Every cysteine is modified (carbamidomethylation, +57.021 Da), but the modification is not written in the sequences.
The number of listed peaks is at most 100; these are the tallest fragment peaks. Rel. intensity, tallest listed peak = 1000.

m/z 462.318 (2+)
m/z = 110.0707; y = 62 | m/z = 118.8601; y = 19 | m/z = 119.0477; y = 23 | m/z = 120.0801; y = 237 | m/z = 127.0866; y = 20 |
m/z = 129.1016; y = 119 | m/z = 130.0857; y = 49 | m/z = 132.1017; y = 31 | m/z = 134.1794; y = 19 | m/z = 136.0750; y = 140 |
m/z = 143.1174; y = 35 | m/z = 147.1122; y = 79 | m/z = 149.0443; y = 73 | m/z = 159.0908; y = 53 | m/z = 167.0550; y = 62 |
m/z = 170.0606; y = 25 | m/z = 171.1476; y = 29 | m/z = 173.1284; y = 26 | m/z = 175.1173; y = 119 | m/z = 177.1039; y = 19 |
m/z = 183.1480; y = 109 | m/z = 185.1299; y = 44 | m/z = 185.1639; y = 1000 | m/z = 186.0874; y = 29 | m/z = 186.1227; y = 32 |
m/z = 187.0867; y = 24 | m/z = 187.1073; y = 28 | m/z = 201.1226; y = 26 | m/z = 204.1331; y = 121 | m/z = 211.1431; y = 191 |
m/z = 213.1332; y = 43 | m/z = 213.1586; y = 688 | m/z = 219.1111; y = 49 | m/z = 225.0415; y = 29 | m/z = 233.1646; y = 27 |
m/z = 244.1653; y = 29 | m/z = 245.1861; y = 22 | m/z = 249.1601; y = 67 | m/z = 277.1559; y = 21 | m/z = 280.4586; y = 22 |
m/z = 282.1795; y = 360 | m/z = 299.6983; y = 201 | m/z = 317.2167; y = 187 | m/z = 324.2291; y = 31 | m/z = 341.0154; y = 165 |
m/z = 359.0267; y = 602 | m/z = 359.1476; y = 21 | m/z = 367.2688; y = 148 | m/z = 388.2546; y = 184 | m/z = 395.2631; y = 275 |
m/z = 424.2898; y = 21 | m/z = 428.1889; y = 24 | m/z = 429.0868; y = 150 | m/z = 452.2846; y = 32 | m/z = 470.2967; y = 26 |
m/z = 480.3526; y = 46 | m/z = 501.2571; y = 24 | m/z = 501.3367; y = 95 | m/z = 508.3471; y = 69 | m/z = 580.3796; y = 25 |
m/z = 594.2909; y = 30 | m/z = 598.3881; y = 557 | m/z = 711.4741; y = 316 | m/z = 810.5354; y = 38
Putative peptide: IVLPIALGK
Confidence in the match: 75%
Other contenders: LVLPLAIGK, 25%
I/L variants: identical fragment masses.
Observed mass: 922.621 Da
Fragment ions (best match):
* 129.1016 = y1-H2O
* 130.0857 = y1-NH3
* 147.1122 = y1
* 183.1480 = LP-CO internal
* 185.1639 = a2
* 186.1227 = y2-H2O
* 187.1073 = y2-NH3
* 204.1331 = y2
* 211.1431 = LP internal
* 213.1586 = b2
* 282.1795 = PIA internal
* 299.6983 = y6²⁺
* 317.2167 = y3
* 324.2291 = LPI internal
* 388.2546 = y4
* 395.2631 = LPIA internal
* 452.2846 = PIALG internal
* 501.3367 = y5
* 598.3881 = y6
* 711.4741 = y7
* 810.5354 = y8

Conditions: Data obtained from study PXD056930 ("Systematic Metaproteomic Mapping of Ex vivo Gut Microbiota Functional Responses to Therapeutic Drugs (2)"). The study tests how 312 therapeutic compounds affect the metaproteomes of six ex vivo cultured human gut microbiota, looking at functional redundancy and antimicrobial resistance proteins. This deposit holds two label-free runs from the drug-screen plates. Experimental condition: organism: human gut metagenome; material: feces (ex vivo cultured gut microbiota). Peptides were generated by digestion with trypsin. Run on Orbitrap Exploris 480, fragmented with HCD.